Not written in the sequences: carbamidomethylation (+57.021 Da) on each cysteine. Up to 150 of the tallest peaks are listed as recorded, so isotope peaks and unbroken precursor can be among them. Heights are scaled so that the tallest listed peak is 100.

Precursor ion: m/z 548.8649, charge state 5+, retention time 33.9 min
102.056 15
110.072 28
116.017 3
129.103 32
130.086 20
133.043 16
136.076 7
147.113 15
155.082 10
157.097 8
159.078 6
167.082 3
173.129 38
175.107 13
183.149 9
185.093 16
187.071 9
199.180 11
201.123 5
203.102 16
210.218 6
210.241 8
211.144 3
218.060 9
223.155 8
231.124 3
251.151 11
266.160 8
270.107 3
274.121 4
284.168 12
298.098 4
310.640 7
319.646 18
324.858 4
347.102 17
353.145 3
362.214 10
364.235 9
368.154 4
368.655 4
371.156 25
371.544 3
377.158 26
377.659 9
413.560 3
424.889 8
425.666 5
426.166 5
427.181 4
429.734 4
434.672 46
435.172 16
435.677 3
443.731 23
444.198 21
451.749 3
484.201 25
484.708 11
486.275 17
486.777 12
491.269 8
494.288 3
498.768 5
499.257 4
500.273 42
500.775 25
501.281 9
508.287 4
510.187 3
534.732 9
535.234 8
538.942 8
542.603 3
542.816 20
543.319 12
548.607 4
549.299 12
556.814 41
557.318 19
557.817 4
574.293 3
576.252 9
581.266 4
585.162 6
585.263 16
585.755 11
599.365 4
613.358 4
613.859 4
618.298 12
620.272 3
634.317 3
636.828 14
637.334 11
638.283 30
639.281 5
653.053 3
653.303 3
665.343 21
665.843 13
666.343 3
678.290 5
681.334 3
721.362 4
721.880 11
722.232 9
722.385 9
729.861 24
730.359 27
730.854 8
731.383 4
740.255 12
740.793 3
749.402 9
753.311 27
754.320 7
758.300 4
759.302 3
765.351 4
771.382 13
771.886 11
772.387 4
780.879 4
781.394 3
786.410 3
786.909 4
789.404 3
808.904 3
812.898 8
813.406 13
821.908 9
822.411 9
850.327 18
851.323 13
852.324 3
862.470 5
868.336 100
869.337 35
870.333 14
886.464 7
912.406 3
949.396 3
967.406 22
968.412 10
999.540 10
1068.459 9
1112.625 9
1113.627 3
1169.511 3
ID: IPGTDKHIHLICGETTVN(deam)DGHCHK
Confidence: confident
Other candidates: none
Mods: deamidation on N18
Precursor error: +0.9 ppm
Share of listed intensity explained: 67%
Bond coverage: 18 of 23
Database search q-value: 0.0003
Residues whose order the peaks leave open: I1-P2, G3-H7
Peaks accounted for: 147.113 is y1, 284.168 is y2, 444.198 is y3, 581.266 is y4, 638.283 is y5, 319.646 is y5(2+), 753.311 is y6, 377.158 is y6(2+), 868.336 is y7, 434.672 is y7(2+), 967.406 is y8, 484.201 is y8(2+), 1068.459 is y9, 534.732 is y9(2+), 1169.511 is y10, 585.263 is y10(2+), 678.290 is y12(2+), 758.300 is y13(2+), 211.144 is b2, 749.402 is b7, 862.470 is b8, 999.540 is b9, 500.273 is b9(2+), 1112.625 is b10, 556.814 is b10(2+), 371.544 is b10(3+), 613.358 is b11(2+), 721.880 is b13(2+), 786.410 is b14(2+), 129.103 is y1-18, 130.086 is y1-17, 266.160 is y2-18, 427.181 is y3-17, 368.154 is y6-18(2+), 850.327 is y7-18, 425.666 is y7-18(2+), 949.396 is y8-18, 576.252 is y10-18(2+), 731.383 is b7-18, 491.269 is b9-18(2+), 183.149 is a2, 155.082 is PG internal, 159.078 is GT internal, 173.129 is TV-28 internal, 175.107 is TT-28 internal, 185.093 is TT-18 internal, 187.071 is GE internal, 201.123 is TV internal, 203.102 is TT internal, 218.060 is CG internal, 223.155 is HI-28 internal, 251.151 is HI internal, 274.121 is IC internal, 298.098 is HC internal, 347.102 is CGE internal, 364.235 is IHL internal, 371.156 is PGTD internal, 102.056 is immonium E, 110.072 is immonium H, 133.043 is immonium C(cam), 377.659 is y6(2+) M+1, 426.166 is y7-18(2+) M+1, 435.172 is y7(2+) M+1, 435.677 is y7(2+) M+2, 500.775 is b9(2+) M+1, 501.281 is b9(2+) M+2, 535.234 is y9(2+) M+1, 557.318 is b10(2+) M+1, 557.817 is b10(2+) M+2, 613.859 is b11(2+) M+1, 639.281 is y5 M+1, 722.385 is b13(2+) M+1, 754.320 is y6 M+1, 786.909 is b14(2+) M+1, 851.323 is y7-18 M+1, 852.324 is y7-18 M+2, 869.337 is y7 M+1, 870.333 is y7 M+2, 968.412 is y8 M+1, 1113.627 is b10 M+1

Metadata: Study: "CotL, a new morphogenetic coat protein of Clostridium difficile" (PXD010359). Sample species: Clostridioides difficile 630. Spore protein pellets in 8 M urea/100 mM NH4HCO3, sonicated, reduced (TCEP), alkylated (iodoacetamide), digested with Lys-C then trypsin, C18 desalted; nLC-1000 coupled to Q Exactive HF, DDA. The sample: strain: 630; material: spores; extract: total spore proteins, urea 8 M. Digestion protease: trypsin. Instrument used: Q Exactive HF. Fragmentation used: HCD.